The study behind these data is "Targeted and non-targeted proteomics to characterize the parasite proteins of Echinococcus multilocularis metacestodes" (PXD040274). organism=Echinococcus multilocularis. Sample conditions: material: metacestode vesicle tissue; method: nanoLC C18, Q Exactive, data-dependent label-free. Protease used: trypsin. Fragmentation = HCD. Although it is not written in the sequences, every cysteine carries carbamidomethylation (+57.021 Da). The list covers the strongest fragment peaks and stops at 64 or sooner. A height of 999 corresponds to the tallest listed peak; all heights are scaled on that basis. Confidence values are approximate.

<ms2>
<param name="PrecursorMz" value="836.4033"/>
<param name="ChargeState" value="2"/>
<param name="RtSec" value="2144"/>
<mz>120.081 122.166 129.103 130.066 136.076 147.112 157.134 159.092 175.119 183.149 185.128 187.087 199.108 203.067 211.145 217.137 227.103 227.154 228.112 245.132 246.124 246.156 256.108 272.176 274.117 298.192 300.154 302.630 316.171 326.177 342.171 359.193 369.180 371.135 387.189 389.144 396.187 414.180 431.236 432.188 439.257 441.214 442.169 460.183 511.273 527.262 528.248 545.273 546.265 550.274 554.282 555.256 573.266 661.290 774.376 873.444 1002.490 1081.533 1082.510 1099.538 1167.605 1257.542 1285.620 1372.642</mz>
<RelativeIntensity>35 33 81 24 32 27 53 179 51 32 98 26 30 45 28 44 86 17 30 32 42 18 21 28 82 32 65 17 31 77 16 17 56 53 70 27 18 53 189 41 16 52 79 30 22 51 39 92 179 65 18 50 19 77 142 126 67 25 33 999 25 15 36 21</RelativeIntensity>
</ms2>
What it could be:
1. IADSWPEVLDDANAR	0.99
PTMs: none
Molecular formula: C72H110N20O26
Monoisotopic mass: 1670.7900 Da
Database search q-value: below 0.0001
Protein match: L-threonine 3-dehydrogenase, mitochondrial (EmuJ_000511900, A0A068Y017)
Species: Echinococcus multilocularis
Neutral mass: 1670.792 Da
Order not shown by the fragments: I1-A2, A12-N13
Interpreted peaks: 1099.538 -> y10, 431.236 -> y4, 159.092 -> imm(W), 546.265 -> y5, 774.376 -> y7, 873.444 -> y8, 185.128 -> b2, 545.273 -> a5, 227.103 -> internal-PE, 274.117 -> internal-SW, 661.290 -> y6, 387.189 -> b4, 1002.490 -> y9, 300.154 -> b3, 550.274 -> y10^2, 369.180 -> b4-18, 157.134 -> a2, 371.135 -> internal-DSW-18, 175.119 -> y1, 555.256 -> b5-18, 203.067 -> internal-DS, 246.124 -> internal-SW-28, 528.248 -> y5-18, 1285.620 -> y11, 1082.510 -> y10-17, 460.183 -> internal-ADSW, 199.108 -> internal-PE-28, 389.144 -> internal-DSW, 1081.533 -> y10-18, 1372.642 -> y12, 256.108 -> internal-SW-18, 573.266 -> b5, 246.156 -> y2, 554.282 -> internal-PEVLD, 359.193 -> a4, 439.257 -> internal-PEVL